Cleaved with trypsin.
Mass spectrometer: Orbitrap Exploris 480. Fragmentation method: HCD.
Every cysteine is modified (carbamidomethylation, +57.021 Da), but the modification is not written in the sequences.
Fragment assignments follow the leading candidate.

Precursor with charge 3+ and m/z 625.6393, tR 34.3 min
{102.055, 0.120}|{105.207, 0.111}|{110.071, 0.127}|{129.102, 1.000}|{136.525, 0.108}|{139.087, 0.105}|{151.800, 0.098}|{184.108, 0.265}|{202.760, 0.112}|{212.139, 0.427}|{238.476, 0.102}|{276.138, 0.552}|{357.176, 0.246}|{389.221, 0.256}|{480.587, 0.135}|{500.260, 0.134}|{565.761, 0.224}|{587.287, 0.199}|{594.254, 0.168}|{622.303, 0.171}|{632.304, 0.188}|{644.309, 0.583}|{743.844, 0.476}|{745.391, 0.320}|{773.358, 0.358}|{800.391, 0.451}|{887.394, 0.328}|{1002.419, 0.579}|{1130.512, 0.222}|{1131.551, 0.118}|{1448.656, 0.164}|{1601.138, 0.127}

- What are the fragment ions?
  [(500.26, "y4"), (587.29, "y5 +S"), (644.31, "y6 +G"), (773.36, "y7 +E"), (887.39, "y8 +N"), (1002.42, "y9 +D"), (1130.51, "y10 +K"), (565.76, "y10(2+)"), (622.30, "y11(2+) +I"), (743.84, "y13(2+) +NE"), (800.39, "y14(2+) +L"), (276.14, "b2 +M(ox)K"), (389.22, "b3 +L"), (632.30, "b5 +NE"), (745.39, "b6 +I"), (212.14, "b2-CH4SO"), (357.18, "internal-LNE"), (102.06, "immonium E"), (110.07, "immonium H")]

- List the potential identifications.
  #1 M(ox)KLNEIKDNEGSTHSR: very high

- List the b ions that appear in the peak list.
  b2, b3, b5 and b6.

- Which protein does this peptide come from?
  Large ribosomal subunit protein uL15 (rplO, Q1MIC2, Rhizobium johnstonii), residues 1 to 16 (other genes whose proteins hold it: 1).

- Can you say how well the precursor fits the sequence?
  The mass error is +0.5 ppm, as the calculated m/z is 625.6390.

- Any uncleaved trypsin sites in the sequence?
  2 missed, following K2 and K7.